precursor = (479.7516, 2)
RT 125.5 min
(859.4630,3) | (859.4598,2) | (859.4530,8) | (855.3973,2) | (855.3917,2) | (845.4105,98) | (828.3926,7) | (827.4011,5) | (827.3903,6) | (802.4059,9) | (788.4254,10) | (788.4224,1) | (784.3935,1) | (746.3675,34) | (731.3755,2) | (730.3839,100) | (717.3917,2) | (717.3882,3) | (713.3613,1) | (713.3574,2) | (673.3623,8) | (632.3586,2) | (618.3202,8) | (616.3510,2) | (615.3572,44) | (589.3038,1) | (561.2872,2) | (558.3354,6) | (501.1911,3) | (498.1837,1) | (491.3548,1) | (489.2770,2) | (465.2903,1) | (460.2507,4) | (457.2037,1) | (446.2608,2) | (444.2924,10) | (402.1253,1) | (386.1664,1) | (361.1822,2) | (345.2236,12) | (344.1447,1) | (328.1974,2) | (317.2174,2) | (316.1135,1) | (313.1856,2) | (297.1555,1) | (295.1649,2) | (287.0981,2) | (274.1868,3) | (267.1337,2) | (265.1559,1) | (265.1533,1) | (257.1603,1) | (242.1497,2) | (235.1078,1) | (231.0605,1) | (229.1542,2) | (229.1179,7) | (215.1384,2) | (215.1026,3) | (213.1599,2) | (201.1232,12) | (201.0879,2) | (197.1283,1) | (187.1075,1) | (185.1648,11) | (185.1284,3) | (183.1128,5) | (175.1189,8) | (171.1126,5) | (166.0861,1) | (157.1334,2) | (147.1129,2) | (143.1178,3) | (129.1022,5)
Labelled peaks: int(VA-CO) = 143.1178, int(VA) = 171.1126, y1 = 175.1189, a2 = 201.1232, b2 = 229.1179, int(DD) = 231.0605, y2-NH3 = 257.1603, y2 = 274.1868, int(DGN) = 287.0981, y3-NH3 = 328.1974, b3 = 344.1447, y3 = 345.2236, int(DGNV) = 386.1664, int(DDGN) = 402.1253, y4 = 444.2924, b5-NH3 = 498.1837, y5 = 558.3354, y6 = 615.3572, y7-NH3 = 713.3574, y7 = 730.3839, y8-H2O = 827.4011, y8 = 845.4105
Top hit: IDDGNVAVR (99%)
Precursor mass error: +0.7 ppm; Cleavages seen: 8 of 8; Termini: one end was not made by the enzyme; Order taken from the database: none

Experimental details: The specimen is from Schaalia odontolytica. The study asks how association with the ultrasmall epibiont Saccharibacteria (TM7) changes its host bacterium Schaalia odontolytica XH001 and its ability to induce periodontal inflammation. Cell wall proteomes of XH001 cultures with and without the TM7 epibiont (5 biological replicates each) were compared by nanoLC-MS/MS. Conditions of this sample: material: cell wall; medium: brain heart infusion (BHI) broth; time: 24 h growth; extract: mutanolysin-released cell wall proteins. Digestion enzyme: trypsin. The instrument was Orbitrap Fusion.